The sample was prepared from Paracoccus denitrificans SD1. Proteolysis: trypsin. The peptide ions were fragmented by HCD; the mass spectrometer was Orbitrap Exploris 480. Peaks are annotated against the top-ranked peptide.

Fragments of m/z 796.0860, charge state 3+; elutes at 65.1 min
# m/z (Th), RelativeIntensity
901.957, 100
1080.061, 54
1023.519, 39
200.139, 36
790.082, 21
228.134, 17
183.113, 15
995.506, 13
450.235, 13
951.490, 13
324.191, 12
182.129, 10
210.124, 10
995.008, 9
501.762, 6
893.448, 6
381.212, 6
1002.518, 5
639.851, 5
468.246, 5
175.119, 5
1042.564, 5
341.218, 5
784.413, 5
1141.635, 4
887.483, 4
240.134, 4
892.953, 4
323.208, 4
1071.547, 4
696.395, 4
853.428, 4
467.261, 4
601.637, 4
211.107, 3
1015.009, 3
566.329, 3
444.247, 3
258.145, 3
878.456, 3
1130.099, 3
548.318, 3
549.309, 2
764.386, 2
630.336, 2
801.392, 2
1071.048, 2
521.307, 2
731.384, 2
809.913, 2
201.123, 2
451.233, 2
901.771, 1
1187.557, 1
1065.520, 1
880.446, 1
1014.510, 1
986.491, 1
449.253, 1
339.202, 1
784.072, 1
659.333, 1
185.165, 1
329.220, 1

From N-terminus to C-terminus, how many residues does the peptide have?
The peptide is 22 residues long.

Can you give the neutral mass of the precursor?
Multiplying (m/z − 1.00728) by 3 gives a neutral mass of 2385.236 Da.

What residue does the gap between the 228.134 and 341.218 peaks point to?
The match is leucine or isoleucine (L/I): gap 113.084, residue mass 113.084.

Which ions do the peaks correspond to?
y1 +R (175.119), y5 (630.336), y6 +T (731.384), y7 +R (887.483), y7^2 (444.247), y8 +D (1002.518), y8^2 (501.762), y11^2 +LSD (659.333), y14^2 +TTV (809.913), y15^2 +S (853.428), y16^2 +P (901.957), y17^2 +V (951.490), y18^2 +S (995.008), y19^2 +G (1023.519), y20^2 +L (1080.061), b2 +QV (228.134), b3 +L (341.218), y10-17 (1187.557), y14-17^2 (801.392), y16-18^2 (892.953), y16-17^2 (893.448), y18-17^2 (986.491), y19-18^2 (1014.510), y19-17^2 (1015.009), y20-18^2 (1071.048), y20-17^2 (1071.547), b2-18 (210.124), b2-17 (211.107), b3-18 (323.208), b3-17 (324.191), b4-17 (381.212), b5-18 (467.261), b5-17 (468.246), b6-18 (566.329), a2 (200.139), precursor-18^3 (790.082), internal TV-18 (183.113), internal TV (201.123), internal LGS-18 (240.134), internal LGS (258.145), y18^2+i (995.506)

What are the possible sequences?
{"QVLGSVPSTTVLSDDRTPLMNR": "confident"}

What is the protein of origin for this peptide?
Protease FtsH subunit HflC (Pden_3671, A1B894), residues 127 to 148.

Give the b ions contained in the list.
b2 and b3.

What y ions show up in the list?
y1, y5, y6, y7, y8, y11, y14, y15, y16, y17, y18, y19 and y20.

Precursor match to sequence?
The theoretical value, m/z 796.0847, yields a relative error of +1.7 ppm.